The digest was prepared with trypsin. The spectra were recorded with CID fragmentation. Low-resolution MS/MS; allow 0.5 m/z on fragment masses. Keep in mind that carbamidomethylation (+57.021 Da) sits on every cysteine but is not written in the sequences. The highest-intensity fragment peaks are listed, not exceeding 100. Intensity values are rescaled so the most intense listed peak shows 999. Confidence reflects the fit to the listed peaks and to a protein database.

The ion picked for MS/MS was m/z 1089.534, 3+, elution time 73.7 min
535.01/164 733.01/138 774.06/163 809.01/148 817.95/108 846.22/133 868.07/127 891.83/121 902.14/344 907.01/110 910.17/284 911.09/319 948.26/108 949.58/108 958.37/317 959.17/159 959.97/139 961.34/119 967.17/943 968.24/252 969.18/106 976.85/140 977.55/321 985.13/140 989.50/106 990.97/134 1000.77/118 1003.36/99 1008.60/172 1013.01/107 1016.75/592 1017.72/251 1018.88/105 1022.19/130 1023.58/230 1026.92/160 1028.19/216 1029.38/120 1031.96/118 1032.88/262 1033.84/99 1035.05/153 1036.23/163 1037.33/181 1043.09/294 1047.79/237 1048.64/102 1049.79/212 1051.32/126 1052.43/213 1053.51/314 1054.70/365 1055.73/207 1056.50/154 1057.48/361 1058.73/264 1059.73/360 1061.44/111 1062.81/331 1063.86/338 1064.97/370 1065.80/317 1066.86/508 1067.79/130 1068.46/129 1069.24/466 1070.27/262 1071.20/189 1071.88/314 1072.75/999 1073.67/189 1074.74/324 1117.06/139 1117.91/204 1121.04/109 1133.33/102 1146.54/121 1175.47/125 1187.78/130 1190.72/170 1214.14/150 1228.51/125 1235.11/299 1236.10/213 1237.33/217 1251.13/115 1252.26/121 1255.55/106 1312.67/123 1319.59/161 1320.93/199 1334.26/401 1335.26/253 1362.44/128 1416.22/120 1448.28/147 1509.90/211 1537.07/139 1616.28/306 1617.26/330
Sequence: IPHPYLSPPDPVTGYGGAIVDSGTTFTYMGR, probability 90%
Elemental formula: C149H220N36O45S
Explained intensity: 12%
Bonds covered: 8 of 30
Order not fixed by the main ion series: I1-P9, D10-P11, T13-Y15, G16-I19, D21-S22, G23-F26, T27-R31
Assignments: 977.55 y19^2 | 1026.92 y20^2 | 1133.33 y22^2 | 817.95 b15^2 | 967.17 b19^2 | 1016.75 b20^2 | 1117.91 b22^2 | 1320.93 b26^2